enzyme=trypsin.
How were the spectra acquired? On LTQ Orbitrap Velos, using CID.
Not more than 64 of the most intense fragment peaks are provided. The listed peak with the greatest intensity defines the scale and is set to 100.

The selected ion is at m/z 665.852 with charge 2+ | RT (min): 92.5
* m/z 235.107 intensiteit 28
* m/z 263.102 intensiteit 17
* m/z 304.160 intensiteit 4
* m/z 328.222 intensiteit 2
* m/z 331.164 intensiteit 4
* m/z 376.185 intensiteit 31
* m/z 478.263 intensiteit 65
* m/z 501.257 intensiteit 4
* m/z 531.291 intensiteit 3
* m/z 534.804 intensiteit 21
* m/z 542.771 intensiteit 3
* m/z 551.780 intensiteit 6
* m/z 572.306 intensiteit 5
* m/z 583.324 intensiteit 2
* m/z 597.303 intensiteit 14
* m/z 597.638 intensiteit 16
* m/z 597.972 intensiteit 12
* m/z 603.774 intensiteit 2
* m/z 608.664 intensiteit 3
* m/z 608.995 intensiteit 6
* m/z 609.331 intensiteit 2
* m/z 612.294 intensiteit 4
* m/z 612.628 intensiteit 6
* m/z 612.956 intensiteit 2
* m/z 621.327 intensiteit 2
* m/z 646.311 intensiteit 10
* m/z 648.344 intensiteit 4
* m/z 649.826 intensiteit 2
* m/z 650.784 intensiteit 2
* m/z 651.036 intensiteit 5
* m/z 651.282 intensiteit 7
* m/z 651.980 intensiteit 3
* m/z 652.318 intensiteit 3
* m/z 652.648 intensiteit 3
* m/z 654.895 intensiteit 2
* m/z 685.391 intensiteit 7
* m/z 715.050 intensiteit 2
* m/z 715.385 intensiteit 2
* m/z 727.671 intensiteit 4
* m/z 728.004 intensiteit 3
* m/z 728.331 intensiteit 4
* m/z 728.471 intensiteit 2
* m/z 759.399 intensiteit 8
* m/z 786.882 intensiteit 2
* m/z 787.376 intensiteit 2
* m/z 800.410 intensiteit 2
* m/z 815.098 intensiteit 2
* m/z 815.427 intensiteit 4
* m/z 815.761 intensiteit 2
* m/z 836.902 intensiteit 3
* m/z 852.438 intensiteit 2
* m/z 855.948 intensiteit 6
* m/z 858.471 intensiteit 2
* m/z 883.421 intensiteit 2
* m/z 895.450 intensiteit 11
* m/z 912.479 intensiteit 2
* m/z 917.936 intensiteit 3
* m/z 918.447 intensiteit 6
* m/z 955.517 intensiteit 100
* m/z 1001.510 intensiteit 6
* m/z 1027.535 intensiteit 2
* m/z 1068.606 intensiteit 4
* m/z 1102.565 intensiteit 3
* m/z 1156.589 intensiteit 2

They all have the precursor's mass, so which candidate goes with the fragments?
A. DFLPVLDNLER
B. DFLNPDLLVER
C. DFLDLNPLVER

DFLPVLDNLER, choice A.

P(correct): 0.99
Ions assigned:
mz,ion
235.11,a2
263.10,b2
304.16,y2
376.19,b3
478.26,y8²⁺
531.29,y4
534.80,y9²⁺
572.31,b5
646.31,y5
685.39,b6
759.40,y6
800.41,b7
858.47,y7
955.52,y8
1027.54,b9
1068.61,y9
1156.59,b10